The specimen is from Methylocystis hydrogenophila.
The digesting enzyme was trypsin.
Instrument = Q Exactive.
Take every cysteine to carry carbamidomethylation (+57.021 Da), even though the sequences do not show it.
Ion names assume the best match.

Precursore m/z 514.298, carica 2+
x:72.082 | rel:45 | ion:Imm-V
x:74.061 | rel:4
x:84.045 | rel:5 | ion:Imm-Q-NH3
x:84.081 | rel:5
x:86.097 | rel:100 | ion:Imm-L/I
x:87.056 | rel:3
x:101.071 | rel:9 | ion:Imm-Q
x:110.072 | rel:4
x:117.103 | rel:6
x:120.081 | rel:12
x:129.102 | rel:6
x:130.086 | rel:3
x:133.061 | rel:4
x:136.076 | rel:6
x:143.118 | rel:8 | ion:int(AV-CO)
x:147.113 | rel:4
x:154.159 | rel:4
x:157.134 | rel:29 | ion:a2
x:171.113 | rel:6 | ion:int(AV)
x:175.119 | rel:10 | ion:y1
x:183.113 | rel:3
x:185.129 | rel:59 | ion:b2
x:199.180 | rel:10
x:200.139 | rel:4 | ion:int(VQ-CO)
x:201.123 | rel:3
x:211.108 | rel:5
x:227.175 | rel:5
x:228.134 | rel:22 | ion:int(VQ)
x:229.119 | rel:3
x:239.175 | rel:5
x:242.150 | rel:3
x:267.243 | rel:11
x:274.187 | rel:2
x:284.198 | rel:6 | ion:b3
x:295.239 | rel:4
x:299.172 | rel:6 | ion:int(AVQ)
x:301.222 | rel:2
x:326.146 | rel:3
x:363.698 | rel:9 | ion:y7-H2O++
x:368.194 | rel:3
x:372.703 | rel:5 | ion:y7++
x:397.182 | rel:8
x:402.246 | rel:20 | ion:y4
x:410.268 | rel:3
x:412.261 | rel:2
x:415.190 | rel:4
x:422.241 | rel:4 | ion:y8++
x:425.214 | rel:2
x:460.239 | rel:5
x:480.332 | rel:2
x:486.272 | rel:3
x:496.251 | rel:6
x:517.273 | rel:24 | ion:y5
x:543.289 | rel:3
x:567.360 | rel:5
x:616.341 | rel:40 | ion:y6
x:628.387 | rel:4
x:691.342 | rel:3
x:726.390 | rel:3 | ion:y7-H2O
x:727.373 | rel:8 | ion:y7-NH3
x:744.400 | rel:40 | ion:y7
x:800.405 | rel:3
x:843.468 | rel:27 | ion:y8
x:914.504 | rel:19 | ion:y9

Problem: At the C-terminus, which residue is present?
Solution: Arginine, i.e. R.

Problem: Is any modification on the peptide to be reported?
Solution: No, there is none to report.

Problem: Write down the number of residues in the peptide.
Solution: 10 residues in total.

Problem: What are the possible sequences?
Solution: IAVQVDGGLR
ID confidence: firm

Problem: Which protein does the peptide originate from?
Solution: Glutamate synthase [NADPH] large chain (LMG27198_20000, A0A9W6LRY4, Methylocystis echinoides), residues 1118 to 1127 (not unique: other genes encoding it, 2).

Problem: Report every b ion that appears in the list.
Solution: b2 and b3.

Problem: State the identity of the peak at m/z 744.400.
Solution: The peak at m/z 744.400 is y7: the last 7 residues (QVDGGLR), charge 1+.